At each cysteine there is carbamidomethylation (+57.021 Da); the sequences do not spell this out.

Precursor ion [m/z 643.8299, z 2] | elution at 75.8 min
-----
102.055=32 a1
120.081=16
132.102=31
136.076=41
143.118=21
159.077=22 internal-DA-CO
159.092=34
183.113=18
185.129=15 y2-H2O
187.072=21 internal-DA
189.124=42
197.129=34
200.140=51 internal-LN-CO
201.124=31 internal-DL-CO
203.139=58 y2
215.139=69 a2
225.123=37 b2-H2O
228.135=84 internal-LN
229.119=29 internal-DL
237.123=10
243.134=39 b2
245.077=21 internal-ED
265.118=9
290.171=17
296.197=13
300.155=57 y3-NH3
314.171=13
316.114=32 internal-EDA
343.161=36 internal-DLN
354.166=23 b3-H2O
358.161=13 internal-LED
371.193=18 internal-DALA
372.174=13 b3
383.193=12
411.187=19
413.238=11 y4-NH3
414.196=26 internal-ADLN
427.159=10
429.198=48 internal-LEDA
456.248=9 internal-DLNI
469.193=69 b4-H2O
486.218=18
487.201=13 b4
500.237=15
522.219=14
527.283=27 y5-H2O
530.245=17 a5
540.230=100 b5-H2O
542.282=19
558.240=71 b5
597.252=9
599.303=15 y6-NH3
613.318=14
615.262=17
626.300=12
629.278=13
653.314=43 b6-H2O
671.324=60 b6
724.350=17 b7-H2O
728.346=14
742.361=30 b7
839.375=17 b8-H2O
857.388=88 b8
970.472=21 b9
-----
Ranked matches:
  ELEDALADLNIA, 99%
Modifications: none
Intensity explained: 74%
Cleavage: one end was not made by the enzyme
Residues whose order the peaks leave open: E1-L2, I11-A12

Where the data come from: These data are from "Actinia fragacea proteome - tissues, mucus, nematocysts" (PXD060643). Source species: Actinia fragacea. Experimental condition: extract: SDT buffer protein extract, trypsin digest. Cleavage enzyme: trypsin. Instrument = Q Exactive HF; fragmentation = HCD.